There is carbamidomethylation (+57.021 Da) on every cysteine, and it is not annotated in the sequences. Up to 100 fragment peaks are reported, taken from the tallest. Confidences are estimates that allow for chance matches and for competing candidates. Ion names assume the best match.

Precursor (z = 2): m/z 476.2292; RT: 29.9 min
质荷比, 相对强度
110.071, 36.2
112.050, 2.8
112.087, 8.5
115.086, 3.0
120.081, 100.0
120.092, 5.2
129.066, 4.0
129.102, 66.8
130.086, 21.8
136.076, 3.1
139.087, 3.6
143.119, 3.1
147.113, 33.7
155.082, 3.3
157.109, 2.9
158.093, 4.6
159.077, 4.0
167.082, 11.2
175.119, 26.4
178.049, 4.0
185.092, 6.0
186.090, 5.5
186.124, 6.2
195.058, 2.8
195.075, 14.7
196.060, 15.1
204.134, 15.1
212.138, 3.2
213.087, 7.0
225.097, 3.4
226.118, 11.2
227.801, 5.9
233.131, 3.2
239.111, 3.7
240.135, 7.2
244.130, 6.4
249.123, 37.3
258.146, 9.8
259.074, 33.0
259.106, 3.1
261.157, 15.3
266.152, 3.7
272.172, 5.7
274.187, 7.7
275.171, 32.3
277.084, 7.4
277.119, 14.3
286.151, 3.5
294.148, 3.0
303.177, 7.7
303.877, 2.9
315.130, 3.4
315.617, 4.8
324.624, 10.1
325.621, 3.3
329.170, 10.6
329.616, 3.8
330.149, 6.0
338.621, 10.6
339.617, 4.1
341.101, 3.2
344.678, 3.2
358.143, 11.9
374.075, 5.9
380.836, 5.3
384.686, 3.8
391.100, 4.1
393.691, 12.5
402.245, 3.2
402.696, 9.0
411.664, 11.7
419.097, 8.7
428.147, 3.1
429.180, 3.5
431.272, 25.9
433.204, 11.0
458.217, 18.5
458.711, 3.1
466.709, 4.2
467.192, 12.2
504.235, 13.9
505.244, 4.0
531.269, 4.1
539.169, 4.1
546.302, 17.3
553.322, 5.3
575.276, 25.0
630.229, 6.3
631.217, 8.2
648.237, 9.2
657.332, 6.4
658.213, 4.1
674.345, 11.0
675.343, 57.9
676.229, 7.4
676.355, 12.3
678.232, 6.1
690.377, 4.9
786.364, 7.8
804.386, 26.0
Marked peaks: y1 at 175.119, y2 at 303.177, y3 at 431.272, y4 at 546.302, y5 at 675.343, y6 at 804.386, y6++ at 402.696, b2 at 277.119, y1-H2O at 157.109, y1-NH3 at 158.093, y2-NH3 at 286.151, y5-H2O at 657.332, y5-H2O++ at 329.170, y6-H2O++ at 393.691, b2-H2O at 259.106, a2 at 249.123, immonium R-NH3 at 112.087, immonium F at 120.081
Peptide candidates:
1) FEEDKQR | near certain, 99%
PTMs: none | Theoretical neutral mass: 950.4458 Da | Intensity explained: 34% | Backbone bonds with an ion: 6 of 6 | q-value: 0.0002 | Source protein: Ribosomal RNA-processing protein 7 homolog A (Rrp7a, Q9D1C9) | Location: 261-267 | Taxon: Mus musculus | Order not shown by the fragments: none

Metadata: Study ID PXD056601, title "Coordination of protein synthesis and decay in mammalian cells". Biological source: Mus musculus. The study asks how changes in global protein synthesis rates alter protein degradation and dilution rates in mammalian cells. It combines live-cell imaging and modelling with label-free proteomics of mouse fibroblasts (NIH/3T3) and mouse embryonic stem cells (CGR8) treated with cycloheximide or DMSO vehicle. Digestion: trypsin. For these measurements the instrument was Orbitrap Exploris 480 and fragmentation was done by HCD.